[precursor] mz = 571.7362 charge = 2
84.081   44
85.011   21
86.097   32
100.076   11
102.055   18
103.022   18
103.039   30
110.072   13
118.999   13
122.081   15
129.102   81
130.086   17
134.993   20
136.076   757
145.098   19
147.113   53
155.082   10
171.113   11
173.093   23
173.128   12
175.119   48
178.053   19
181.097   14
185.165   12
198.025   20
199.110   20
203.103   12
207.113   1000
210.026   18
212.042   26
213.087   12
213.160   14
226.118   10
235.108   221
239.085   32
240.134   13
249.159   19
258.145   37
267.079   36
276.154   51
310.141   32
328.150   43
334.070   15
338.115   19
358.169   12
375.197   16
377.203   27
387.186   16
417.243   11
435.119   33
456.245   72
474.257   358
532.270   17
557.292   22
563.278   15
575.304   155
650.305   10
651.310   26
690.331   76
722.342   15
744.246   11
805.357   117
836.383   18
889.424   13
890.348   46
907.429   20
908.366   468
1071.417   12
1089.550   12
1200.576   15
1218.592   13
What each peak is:
- 84.081: imm(K-NH3)
- 102.055: imm(E)
- 129.102: y_1-H2O+
- 130.086: y_1-NH3+
- 136.076: imm(Y)
- 147.113: y_1+
- 171.113: internal-TP-CO
- 181.097: internal-TP-H2O
- 199.110: internal-TP
- 207.113: a_2+
- 235.108: b_2+
- 239.085: internal-YC-CO
- 258.145: y_2-H2O+
- 267.079: internal-YC
- 276.154: y_2+
- 310.141: internal-PTE-H2O
- 328.150: internal-PTE
- 334.070: internal-CDD
- 338.115: b_3+
- 377.203: y_3+
- 435.119: internal-CDDT
- 456.245: y_4-H2O+
- 474.257: y_4+
- 557.292: y_5-H2O+
- 575.304: y_5+
- 690.331: y_6+
- 805.357: y_7+
- 890.348: y_8-H2O+
- 908.366: y_8+
Suggested sequence: AYCDDTPTEK - 0.99
Mods: none
Monoisotopic mass: 1141.4598 Da
Precursor mass error: -1.7 ppm
Share of listed intensity explained: 84%
Cleavages seen: 8 of 9
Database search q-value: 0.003
Stretches of unproven order: A1-Y2

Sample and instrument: The study's record names Chlamydomonas reinhardtii and Saccharomyces cerevisiae. The sample: material: cell lysate; medium: full medium with 2% glucose; extract: GFP-Trap co-immunoprecipitation, on-bead tryptic digest. Enzyme: trypsin. Instrument used: Q Exactive HF. Multiply charged fragments may be listed at their singly charged m/z, since the data were charge-deconvoluted.